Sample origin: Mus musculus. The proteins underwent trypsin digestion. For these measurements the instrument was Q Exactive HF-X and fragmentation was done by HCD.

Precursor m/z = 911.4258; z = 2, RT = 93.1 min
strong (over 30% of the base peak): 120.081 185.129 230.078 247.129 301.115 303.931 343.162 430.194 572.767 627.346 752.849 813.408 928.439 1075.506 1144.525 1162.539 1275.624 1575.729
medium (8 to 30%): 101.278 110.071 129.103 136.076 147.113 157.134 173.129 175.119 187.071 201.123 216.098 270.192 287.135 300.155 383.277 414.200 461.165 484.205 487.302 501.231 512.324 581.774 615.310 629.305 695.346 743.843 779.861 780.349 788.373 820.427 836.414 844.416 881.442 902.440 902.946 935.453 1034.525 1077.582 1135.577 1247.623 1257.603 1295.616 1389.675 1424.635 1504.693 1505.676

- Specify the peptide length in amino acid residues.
  Number of residues: 16.

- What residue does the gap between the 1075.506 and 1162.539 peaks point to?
  The two peaks differ by 87.033; this matches serine (S), residue mass 87.032.

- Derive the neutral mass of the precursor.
  Mass (neutral) 1820.837 Da, computed as (m/z − 1.00728) × 2.

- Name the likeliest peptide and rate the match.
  {"RLLEDGEDFSLNDALD": "99%"}

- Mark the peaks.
  247.129: y2; 270.192: b2; 383.277: b3; 512.324: b4; 627.346: b5; 813.408: b7; 928.439: b8; 1075.506: b9; 1162.539: b10; 581.774: b10++; 1275.624: b11; 1389.675: b12; 1504.693: b13; 752.849: b13++; 1575.729: b14; 788.373: b14++; 300.155: y3-H2O; 1144.525: b10-H2O; 572.767: b10-H2O++; 1257.603: b11-H2O; 629.305: b11-H2O++; 743.843: b13-H2O++; 779.861: b14-NH3++; 1247.623: a11; 157.134: AL-CO internal; 173.129: SL-CO internal; 185.129: AL internal; 187.071: GE internal; 201.123: SL internal; 230.078: ND internal; 301.115: NDA internal; 343.162: LND internal; 414.200: LNDA internal; 430.194: SLND internal; 120.081: Imm-F

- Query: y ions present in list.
  y2.

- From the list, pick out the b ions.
  b2, b3, b4, b5, b7, b8, b9, b10, b11, b12, b13 and b14.

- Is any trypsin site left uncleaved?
  The chain stayed uncut after R1, which makes 1.

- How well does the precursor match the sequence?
  theoretical_mz=911.4287; error=-3.2 ppm.